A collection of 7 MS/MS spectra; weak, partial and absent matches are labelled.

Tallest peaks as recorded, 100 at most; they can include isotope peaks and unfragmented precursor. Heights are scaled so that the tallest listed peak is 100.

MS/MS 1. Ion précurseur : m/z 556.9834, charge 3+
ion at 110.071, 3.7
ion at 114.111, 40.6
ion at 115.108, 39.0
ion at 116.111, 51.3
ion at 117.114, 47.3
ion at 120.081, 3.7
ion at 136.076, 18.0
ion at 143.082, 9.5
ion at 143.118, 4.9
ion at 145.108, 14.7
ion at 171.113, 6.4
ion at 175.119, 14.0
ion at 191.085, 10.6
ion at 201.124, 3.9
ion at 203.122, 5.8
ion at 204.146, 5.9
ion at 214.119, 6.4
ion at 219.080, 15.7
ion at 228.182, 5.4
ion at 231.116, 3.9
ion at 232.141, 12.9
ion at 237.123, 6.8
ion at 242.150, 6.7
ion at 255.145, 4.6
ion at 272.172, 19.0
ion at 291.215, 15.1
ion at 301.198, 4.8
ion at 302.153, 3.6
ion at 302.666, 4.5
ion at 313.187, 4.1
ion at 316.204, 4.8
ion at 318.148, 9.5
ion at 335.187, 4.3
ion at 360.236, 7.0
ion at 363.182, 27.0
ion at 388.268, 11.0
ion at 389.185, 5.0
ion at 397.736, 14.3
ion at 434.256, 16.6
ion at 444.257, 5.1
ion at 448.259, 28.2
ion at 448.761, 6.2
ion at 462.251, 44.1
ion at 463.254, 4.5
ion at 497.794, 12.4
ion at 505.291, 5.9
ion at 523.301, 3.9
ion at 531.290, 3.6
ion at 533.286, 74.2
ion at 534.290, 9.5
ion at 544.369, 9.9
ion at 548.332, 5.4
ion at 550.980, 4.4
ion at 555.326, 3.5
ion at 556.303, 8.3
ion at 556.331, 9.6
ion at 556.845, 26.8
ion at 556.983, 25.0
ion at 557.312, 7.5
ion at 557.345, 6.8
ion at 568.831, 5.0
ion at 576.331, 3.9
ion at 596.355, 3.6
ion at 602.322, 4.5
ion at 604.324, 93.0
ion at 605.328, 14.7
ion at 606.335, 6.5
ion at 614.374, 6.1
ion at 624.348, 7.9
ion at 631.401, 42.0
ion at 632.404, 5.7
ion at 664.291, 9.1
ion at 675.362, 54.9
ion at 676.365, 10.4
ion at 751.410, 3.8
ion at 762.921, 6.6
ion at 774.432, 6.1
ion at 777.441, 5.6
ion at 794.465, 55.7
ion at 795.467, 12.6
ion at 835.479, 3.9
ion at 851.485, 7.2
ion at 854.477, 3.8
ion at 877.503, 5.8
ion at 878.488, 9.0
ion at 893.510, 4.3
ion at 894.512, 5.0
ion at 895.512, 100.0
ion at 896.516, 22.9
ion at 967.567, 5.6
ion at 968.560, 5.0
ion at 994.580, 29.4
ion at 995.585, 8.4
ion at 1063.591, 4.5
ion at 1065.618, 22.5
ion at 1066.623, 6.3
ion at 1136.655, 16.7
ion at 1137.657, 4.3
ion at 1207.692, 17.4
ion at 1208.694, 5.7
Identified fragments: 175.119 y(1), 272.172 y(2), 544.369 y(3), 631.401 y(4), 316.204 y(4)²⁺, 794.465 y(5), 397.736 y(5)²⁺, 895.512 y(6), 448.259 y(6)²⁺, 994.580 y(7), 497.794 y(7)²⁺, 1065.618 y(8), 1136.655 y(9), 568.831 y(9)²⁺, 1207.692 y(10), 232.141 b(1), 363.182 b(2), 462.251 b(3), 533.286 b(4), 604.324 b(5), 675.362 b(6), 774.432 b(7), 255.145 y(2)-NH3, 614.374 y(4)-NH3, 777.441 y(5)-NH3, 877.503 y(6)-H2O, 878.488 y(6)-NH3, 204.146 a(1), 335.187 a(2), 434.256 a(3), 505.291 a(4), 576.331 a(5), 550.980 precursor-H2O³⁺, 556.983 precursor³⁺, 143.082 internal AA, 143.118 internal VA-CO, 171.113 internal VA, 201.124 internal VT, 203.122 internal MV-CO, 214.119 internal AAA, 231.116 internal MV, 242.150 internal VAA, 302.153 internal MVA, 313.187 internal VAAA, 360.236 internal SK[iTRAQ4plex], 523.301 internal YSK[iTRAQ4plex], 624.348 internal TYSK[iTRAQ4plex], 136.076 Imm-Y, 145.108 intact tag, 114.111 tag reporter, 115.108 tag reporter, 116.111 tag reporter, 117.114 tag reporter, 448.761 y(6)²⁺ 13C, 463.254 b(3) 13C, 534.290 b(4) 13C, 557.312 precursor³⁺ 13C, 605.328 b(5) 13C, 606.335 b(5) 13C2, 632.404 y(4) 13C, 676.365 b(6) 13C, 795.467 y(5) 13C, 896.516 y(6) 13C, 995.585 y(7) 13C, 1066.623 y(8) 13C, 1137.657 y(9) 13C, 1208.694 y(10) 13C
Peptide call: [iTRAQ4plex]-SMVAAAVTYSK[iTRAQ4plex]PR
Confidence: near certain
Mods: an iTRAQ 4-plex tag on the N-terminus and an iTRAQ 4-plex tag on K11
Calculated monoisotopic mass: 1667.9272 Da
Order not fixed by the main ion series: none

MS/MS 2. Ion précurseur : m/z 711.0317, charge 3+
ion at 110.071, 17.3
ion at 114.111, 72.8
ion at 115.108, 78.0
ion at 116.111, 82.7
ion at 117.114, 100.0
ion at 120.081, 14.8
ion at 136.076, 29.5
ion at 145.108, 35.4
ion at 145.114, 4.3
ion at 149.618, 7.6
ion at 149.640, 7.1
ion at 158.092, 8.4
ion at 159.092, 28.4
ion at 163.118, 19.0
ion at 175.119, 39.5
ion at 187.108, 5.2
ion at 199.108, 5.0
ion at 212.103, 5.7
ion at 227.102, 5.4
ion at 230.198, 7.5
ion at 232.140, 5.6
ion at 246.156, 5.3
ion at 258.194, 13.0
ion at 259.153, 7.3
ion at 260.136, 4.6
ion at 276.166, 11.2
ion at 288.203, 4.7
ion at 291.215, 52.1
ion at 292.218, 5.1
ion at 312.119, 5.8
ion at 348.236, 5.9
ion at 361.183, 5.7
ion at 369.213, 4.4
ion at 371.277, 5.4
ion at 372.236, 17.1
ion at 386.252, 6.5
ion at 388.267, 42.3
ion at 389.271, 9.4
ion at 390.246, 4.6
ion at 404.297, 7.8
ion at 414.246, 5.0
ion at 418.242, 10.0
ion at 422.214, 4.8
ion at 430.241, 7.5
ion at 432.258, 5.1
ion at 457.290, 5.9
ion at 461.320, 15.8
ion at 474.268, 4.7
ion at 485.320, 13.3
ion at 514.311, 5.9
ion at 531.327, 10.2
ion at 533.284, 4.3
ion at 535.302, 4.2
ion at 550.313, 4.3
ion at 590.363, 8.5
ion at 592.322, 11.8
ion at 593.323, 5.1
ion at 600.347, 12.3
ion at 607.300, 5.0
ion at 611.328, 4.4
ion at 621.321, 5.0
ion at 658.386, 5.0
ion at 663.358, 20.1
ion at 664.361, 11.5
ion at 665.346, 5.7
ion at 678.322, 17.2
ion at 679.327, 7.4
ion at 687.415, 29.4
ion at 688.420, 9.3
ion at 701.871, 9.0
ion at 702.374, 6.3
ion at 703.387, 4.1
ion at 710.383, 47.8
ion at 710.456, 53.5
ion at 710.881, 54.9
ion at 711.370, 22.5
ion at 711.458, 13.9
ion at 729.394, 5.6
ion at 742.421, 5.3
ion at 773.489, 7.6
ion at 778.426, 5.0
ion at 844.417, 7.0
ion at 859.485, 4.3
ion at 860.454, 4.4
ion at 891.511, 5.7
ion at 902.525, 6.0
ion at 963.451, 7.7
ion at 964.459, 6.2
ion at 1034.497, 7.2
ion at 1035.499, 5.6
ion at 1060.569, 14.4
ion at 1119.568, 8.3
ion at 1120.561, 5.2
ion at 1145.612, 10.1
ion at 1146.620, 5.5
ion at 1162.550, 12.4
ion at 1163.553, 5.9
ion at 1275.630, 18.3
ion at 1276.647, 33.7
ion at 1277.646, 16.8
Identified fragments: 291.215 y(1), 404.297 y(2), 461.320 y(3), 590.363 y(4), 687.415 y(5), 259.153 b(1), 372.236 b(2), 485.320 b(3), 600.347 b(4), 729.394 b(5), 844.417 b(6), 159.092 Imm-W, 145.108 intact tag, 114.111 tag reporter, 115.108 tag reporter, 116.111 tag reporter, 117.114 tag reporter, 292.218 y(1) 13C, 688.420 y(5) 13C
Peptide call: [iTRAQ4plex]-NLIDEDGNNQWPEGLK[iTRAQ4plex] selected as M+1
Confidence: very likely
Mods: an iTRAQ 4-plex tag on the N-terminus and an iTRAQ 4-plex tag on K16
Calculated monoisotopic mass: 2129.0633 Da
Order not fixed by the main ion series: G7-W11

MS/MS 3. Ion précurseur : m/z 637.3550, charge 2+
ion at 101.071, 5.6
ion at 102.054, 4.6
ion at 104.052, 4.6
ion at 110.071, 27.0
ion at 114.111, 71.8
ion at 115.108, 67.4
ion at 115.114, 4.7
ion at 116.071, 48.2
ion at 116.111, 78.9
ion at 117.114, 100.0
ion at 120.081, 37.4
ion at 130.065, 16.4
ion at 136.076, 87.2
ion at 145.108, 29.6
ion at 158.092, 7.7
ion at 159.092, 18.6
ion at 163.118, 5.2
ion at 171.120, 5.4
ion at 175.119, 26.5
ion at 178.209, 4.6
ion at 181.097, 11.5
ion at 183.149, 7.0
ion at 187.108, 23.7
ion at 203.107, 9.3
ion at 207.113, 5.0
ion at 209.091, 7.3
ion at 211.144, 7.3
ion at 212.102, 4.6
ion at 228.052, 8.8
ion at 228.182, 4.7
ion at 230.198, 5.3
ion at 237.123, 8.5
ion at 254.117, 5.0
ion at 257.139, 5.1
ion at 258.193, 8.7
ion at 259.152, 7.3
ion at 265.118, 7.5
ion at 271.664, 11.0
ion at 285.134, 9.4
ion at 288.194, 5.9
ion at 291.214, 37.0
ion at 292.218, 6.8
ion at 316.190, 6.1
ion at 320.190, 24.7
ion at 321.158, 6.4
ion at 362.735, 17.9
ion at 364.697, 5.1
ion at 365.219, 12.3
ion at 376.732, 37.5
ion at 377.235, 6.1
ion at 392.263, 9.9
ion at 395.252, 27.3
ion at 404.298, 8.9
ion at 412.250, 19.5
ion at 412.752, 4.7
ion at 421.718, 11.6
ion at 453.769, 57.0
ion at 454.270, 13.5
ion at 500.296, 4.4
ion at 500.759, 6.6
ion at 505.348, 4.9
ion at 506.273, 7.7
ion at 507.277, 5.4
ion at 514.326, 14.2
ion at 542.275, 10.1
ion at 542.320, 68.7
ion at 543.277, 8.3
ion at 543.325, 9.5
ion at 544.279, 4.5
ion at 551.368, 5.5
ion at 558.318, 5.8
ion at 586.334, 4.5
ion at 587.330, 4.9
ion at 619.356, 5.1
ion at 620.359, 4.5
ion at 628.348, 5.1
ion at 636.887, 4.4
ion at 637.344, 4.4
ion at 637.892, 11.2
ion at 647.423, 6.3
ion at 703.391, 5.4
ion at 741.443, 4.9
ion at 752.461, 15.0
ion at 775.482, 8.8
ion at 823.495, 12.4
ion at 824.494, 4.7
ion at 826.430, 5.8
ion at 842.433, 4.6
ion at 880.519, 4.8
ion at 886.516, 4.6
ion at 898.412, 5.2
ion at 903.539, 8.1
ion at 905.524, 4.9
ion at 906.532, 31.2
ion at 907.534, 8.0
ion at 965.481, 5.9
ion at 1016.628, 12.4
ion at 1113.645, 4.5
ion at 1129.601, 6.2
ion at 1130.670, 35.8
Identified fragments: 187.108 y(2), 258.193 b(1), 395.252 b(2), 542.320 b(3), 752.461 b(5), 376.732 b(5)²⁺, 823.495 b(6), 412.250 b(6)²⁺, 906.532 b(7)-H2O, 453.769 b(7)-H2O²⁺, 230.198 a(1), 514.326 a(3), 628.348 precursor-H2O²⁺, 183.149 internal PL-CO, 211.144 internal PL, 237.123 internal TY-CO, 257.139 internal HF-CO, 265.118 internal TY, 285.134 internal HF, 110.071 Imm-H, 120.081 Imm-F, 136.076 Imm-Y, 145.108 intact tag, 114.111 tag reporter, 115.108 tag reporter, 115.114 tag reporter, 116.111 tag reporter, 117.114 tag reporter, 377.235 b(5)²⁺ 13C, 412.752 b(6)²⁺ 13C, 454.270 b(7)-H2O²⁺ 13C, 543.325 b(3) 13C, 824.494 b(6) 13C, 907.534 b(7)-H2O 13C
Peptide call: [iTRAQ4plex]-IHFPLATYAP
Confidence: near certain
Mods: an iTRAQ 4-plex tag on the N-terminus
Calculated monoisotopic mass: 1272.6988 Da
Order not fixed by the main ion series: P4-L5, T7-Y8, A9-P10

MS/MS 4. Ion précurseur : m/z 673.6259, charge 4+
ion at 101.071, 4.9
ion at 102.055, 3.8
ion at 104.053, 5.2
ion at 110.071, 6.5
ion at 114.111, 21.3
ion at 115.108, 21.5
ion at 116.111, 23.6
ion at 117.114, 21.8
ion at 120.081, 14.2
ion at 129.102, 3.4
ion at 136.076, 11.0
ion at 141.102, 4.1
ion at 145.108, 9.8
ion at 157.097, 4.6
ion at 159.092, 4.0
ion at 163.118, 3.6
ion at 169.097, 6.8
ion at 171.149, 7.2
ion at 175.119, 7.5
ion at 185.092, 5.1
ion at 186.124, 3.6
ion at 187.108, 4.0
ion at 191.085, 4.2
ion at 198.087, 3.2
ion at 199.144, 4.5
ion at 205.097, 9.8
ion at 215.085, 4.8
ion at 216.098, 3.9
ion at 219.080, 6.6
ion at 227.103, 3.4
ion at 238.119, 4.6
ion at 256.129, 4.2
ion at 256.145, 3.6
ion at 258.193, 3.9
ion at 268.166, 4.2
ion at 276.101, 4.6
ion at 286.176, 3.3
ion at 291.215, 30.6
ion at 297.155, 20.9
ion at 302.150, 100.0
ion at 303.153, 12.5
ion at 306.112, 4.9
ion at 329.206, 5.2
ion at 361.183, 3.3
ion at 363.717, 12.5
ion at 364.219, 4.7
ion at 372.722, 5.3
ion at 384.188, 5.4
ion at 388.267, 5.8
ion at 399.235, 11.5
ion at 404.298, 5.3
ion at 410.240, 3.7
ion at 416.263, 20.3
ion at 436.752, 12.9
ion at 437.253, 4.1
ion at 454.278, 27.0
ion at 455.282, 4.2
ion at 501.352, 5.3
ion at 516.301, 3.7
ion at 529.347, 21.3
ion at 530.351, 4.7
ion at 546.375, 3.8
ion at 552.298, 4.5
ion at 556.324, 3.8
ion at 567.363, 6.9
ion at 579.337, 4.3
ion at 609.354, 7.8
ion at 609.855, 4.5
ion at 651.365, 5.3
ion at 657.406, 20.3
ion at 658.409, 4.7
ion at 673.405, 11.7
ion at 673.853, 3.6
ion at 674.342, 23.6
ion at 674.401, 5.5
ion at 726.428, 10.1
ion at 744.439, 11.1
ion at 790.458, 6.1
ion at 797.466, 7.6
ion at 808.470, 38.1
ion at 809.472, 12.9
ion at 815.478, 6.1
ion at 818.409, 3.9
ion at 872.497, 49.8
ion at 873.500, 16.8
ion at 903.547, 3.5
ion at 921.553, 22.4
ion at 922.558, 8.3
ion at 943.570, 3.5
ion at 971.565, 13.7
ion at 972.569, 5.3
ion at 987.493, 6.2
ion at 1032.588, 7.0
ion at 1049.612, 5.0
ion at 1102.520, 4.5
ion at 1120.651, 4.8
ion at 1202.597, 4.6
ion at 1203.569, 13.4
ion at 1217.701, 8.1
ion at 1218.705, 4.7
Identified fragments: 291.215 y(1), 454.278 y(2), 567.363 y(3), 808.470 y(6), 921.553 y(7), 1049.612 y(8), 1120.651 y(9), 1217.701 y(10), 609.354 y(10)²⁺, 258.193 b(1), 416.263 b(3), 529.347 b(4), 657.406 b(5), 744.439 b(6), 815.478 b(7), 872.497 b(8), 971.565 b(9), 790.458 y(6)-H2O, 903.547 y(7)-H2O, 1032.588 y(8)-NH3, 516.301 y(8)-H2O²⁺, 726.428 b(6)-H2O, 797.466 b(7)-H2O, 388.267 a(3), 501.352 a(4), 943.570 a(9), 129.102 internal GV-CO, 141.102 internal PA-CO, 157.097 internal GV, 169.097 internal PA, 171.149 internal VV-CO, 185.092 internal SP, 187.108 internal VS, 191.085 internal SM-CO, 198.087 internal QS-H2O, 199.144 internal VV, 216.098 internal QS, 219.080 internal SM, 238.119 internal SPA-H2O, 256.129 internal SPA, 268.166 internal VVS-H2O, 286.176 internal VVS, 297.155 internal PAQ, 306.112 internal SMS, 384.188 internal SPAQ, 410.240 internal PAQL, 101.071 Imm-Q, 104.053 Imm-M, 136.076 Imm-Y, 145.108 intact tag, 114.111 tag reporter, 115.108 tag reporter, 116.111 tag reporter, 117.114 tag reporter, 455.282 y(2) 13C, 530.351 b(4) 13C, 609.855 y(10)²⁺ 13C, 658.409 b(5) 13C, 809.472 y(6) 13C, 873.500 b(8) 13C, 922.558 y(7) 13C, 972.569 b(9) 13C, 1218.705 y(10) 13C
Peptide call: [iTRAQ4plex]-ISALQSAGVVVSMSPAQLGT[Dehydrated]TIYK[iTRAQ4plex]
Confidence: toss-up
Other possibilities: [iTRAQ4plex]-ISALQSAGVVVSMSPAQLGTT[Dehydrated]IYK[iTRAQ4plex] (toss-up)
Positional isomers that this scan does not fully resolve.

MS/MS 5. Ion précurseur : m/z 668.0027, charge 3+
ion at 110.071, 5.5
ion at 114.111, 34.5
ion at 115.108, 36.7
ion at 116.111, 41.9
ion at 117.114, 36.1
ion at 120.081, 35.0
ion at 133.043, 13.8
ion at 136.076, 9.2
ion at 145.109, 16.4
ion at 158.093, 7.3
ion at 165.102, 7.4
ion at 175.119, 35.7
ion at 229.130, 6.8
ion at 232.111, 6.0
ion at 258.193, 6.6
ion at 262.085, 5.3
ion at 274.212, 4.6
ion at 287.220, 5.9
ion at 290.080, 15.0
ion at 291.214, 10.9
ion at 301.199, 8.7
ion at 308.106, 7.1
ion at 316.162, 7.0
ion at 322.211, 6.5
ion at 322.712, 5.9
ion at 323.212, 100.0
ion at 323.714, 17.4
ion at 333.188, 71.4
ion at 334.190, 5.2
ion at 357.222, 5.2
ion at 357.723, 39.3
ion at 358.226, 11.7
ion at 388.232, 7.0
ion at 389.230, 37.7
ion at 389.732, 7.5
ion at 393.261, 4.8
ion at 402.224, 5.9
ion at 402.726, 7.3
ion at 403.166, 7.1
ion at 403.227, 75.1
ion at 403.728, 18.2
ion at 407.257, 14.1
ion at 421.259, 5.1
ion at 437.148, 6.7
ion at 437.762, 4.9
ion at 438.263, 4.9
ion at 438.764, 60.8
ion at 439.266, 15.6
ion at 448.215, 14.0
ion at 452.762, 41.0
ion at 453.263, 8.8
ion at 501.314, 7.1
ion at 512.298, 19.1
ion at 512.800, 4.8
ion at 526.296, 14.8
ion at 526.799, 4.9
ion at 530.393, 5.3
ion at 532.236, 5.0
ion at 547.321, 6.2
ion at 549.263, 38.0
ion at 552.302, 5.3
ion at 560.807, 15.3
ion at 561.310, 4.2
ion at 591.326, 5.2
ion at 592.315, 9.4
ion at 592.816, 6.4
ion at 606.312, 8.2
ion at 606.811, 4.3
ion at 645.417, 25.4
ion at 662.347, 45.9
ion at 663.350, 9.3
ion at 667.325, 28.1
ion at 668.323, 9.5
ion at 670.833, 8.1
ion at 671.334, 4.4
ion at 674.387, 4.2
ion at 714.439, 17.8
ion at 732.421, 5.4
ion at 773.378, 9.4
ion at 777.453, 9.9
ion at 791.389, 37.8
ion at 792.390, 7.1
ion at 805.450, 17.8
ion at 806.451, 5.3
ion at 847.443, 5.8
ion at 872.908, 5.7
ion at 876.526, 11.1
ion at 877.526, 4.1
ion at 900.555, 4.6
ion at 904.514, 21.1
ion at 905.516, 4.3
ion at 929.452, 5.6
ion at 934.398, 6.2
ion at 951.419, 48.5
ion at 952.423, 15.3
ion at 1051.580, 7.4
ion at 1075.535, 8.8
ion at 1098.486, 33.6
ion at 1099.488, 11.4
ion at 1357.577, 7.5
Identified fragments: 175.119 y(1), 333.188 y(3), 448.215 y(4), 549.263 y(5), 662.347 y(6), 791.389 y(7), 951.419 y(8), 1098.486 y(9), 1357.577 y(11), 872.908 y(13)²⁺, 258.193 b(1), 530.393 b(2), 645.417 b(3), 323.212 b(3)²⁺, 805.450 b(4), 403.227 b(4)²⁺, 904.514 b(5), 452.762 b(5)²⁺, 1051.580 b(6), 526.296 b(6)²⁺, 606.312 b(7)²⁺, 670.833 b(8)²⁺, 158.093 y(1)-NH3, 229.130 y(2)-NH3, 316.162 y(3)-NH3, 532.236 y(5)-NH3, 773.378 y(7)-H2O, 934.398 y(8)-NH3, 777.453 a(4), 876.526 a(5), 262.085 internal C[Carbamidomethyl]E-CO, 290.080 internal C[Carbamidomethyl]E, 308.106 internal FC[Carbamidomethyl], 388.232 internal K[iTRAQ4plex]D, 403.166 internal C[Carbamidomethyl]EL, 437.148 internal FC[Carbamidomethyl]E, 120.081 Imm-F, 133.043 Imm-C(cam), 145.109 intact tag, 114.111 tag reporter, 115.108 tag reporter, 116.111 tag reporter, 117.114 tag reporter, 323.714 b(3)²⁺ 13C, 334.190 y(3) 13C, 403.728 b(4)²⁺ 13C, 453.263 b(5)²⁺ 13C, 526.799 b(6)²⁺ 13C, 606.811 b(7)²⁺ 13C, 663.350 y(6) 13C, 671.334 b(8)²⁺ 13C, 792.390 y(7) 13C, 806.451 b(4) 13C, 877.526 a(5) 13C, 905.516 b(5) 13C, 952.423 y(8) 13C, 1099.488 y(9) 13C
Peptide call: [iTRAQ4plex]-IK[iTRAQ4plex]DC[Carbamidomethyl]VFC[Carbamidomethyl]ELTDSAR
Confidence: near certain
Mods: an iTRAQ 4-plex tag on the N-terminus, an iTRAQ 4-plex tag on K2, carbamidomethylation on C4 and carbamidomethylation on C7
Calculated monoisotopic mass: 2000.9903 Da
Order not fixed by the main ion series: S12-A13

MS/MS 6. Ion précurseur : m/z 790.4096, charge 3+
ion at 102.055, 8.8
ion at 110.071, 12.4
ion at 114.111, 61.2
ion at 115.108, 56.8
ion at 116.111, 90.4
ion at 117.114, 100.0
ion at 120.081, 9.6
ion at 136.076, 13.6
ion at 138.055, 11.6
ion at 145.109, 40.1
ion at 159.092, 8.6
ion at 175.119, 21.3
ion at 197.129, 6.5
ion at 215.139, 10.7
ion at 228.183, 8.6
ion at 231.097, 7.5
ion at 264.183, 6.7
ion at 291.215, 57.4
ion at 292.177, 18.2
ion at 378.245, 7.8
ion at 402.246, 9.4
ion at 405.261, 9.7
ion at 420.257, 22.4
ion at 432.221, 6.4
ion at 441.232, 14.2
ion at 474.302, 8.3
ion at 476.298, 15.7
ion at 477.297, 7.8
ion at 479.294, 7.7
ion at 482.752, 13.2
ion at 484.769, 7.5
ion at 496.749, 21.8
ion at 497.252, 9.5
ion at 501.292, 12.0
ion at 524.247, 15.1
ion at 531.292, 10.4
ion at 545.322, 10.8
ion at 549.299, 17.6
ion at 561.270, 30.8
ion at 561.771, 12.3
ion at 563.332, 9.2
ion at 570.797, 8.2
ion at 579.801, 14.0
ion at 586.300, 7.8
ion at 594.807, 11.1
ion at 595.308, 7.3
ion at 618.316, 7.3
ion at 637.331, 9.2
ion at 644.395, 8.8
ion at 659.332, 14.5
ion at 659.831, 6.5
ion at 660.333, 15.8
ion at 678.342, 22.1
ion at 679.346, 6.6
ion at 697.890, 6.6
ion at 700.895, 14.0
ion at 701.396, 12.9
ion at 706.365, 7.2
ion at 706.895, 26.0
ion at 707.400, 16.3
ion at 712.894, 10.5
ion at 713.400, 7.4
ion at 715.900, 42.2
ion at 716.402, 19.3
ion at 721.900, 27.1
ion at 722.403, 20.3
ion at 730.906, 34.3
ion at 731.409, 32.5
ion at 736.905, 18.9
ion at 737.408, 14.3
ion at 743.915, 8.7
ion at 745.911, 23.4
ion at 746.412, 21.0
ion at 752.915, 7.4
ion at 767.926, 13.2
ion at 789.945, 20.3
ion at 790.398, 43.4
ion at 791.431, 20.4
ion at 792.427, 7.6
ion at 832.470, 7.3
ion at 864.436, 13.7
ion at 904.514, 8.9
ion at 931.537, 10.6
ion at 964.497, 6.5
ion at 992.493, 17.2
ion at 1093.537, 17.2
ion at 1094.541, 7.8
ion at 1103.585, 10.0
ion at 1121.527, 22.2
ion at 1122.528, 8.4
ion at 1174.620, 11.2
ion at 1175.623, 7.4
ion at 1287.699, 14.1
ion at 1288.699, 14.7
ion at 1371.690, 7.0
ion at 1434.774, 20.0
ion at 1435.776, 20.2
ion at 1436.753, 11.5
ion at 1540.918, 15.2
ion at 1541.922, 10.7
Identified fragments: 291.215 y(1), 420.257 y(2), 549.299 y(3), 678.342 y(4), 904.514 y(6), 706.365 b(4), 864.436 b(6), 992.493 b(7), 496.749 b(7)²⁺, 1121.527 b(8), 561.270 b(8)²⁺, 402.246 y(2)-H2O, 531.292 y(3)-H2O, 660.333 y(4)-H2O, 659.332 b(10)-H2O²⁺, 964.497 a(7), 1093.537 a(8), 102.055 Imm-E, 120.081 Imm-F, 145.109 intact tag, 114.111 tag reporter, 115.108 tag reporter, 116.111 tag reporter, 117.114 tag reporter, 497.252 b(7)²⁺ 13C, 561.771 b(8)²⁺ 13C, 659.831 b(10)-H2O²⁺ 13C, 679.346 y(4) 13C, 1094.541 a(8) 13C, 1122.528 b(8) 13C
Peptide call: [iTRAQ4plex]-RFEETGQELTELLEEEK[iTRAQ4plex] selected as M+1
Confidence: near certain
Mods: an iTRAQ 4-plex tag on the N-terminus and an iTRAQ 4-plex tag on K17
Calculated monoisotopic mass: 2367.2049 Da
Order not fixed by the main ion series: R1-E4, T5-G6, L9-E11

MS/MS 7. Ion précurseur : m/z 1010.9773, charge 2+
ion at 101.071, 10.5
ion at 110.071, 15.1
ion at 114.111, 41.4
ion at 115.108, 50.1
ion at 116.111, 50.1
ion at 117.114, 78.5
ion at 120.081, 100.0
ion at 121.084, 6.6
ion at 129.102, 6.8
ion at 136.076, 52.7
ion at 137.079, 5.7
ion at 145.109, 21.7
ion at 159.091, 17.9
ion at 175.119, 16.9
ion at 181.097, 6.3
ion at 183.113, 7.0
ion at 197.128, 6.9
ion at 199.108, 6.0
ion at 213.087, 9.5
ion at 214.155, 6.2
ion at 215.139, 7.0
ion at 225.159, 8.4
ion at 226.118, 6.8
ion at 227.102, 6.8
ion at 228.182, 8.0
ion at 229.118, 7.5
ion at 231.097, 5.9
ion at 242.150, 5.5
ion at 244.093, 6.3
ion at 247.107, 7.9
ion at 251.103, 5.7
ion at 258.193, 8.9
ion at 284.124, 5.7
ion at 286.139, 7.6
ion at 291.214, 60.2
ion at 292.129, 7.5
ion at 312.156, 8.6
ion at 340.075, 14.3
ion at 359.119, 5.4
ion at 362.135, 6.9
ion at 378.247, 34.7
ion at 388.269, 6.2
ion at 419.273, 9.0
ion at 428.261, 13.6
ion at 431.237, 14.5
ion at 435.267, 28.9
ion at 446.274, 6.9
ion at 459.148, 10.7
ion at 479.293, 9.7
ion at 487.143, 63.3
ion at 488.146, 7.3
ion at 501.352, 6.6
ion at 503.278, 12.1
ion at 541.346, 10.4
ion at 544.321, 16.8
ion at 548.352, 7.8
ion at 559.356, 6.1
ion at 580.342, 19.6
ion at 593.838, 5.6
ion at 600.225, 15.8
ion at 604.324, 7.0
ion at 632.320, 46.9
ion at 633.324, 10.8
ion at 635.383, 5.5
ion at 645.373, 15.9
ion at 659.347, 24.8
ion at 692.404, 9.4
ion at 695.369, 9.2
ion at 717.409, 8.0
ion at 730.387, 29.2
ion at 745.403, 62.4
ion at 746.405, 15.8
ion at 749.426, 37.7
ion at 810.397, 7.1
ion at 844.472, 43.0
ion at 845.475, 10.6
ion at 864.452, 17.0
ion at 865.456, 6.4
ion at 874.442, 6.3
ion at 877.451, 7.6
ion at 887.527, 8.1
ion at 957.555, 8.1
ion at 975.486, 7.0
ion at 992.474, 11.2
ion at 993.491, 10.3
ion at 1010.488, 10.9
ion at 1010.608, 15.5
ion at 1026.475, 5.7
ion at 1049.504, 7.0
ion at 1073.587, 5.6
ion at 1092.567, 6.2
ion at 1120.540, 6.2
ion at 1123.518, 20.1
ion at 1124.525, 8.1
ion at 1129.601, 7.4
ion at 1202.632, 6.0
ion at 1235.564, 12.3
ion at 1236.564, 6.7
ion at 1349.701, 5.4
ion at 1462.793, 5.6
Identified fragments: 431.237 b(3), 544.321 b(4), 659.347 b(5), 730.387 b(6), 877.451 b(7), 992.474 b(8), 1049.504 b(9), 1120.540 b(10), 1235.564 b(11), 244.093 internal DGA, 359.119 internal DGAD, 101.071 Imm-Q, 120.081 Imm-F, 136.076 Imm-Y, 145.109 intact tag, 114.111 tag reporter, 115.108 tag reporter, 116.111 tag reporter, 117.114 tag reporter, 121.084 Imm-F 13C, 137.079 Imm-Y 13C, 1236.564 b(11) 13C
Peptide call: [iTRAQ4plex]-SQALDAFDGADYTAAITF
Confidence: likely

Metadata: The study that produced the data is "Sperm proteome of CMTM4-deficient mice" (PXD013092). Organism(s): Mus musculus. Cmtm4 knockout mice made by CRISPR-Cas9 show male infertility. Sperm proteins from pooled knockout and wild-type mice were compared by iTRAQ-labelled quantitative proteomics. Sample details: material: sperm; itraq mix: Cmtm4 knockout and wild type. Enzyme used for proteolysis: trypsin. Spectrometer: Q Exactive.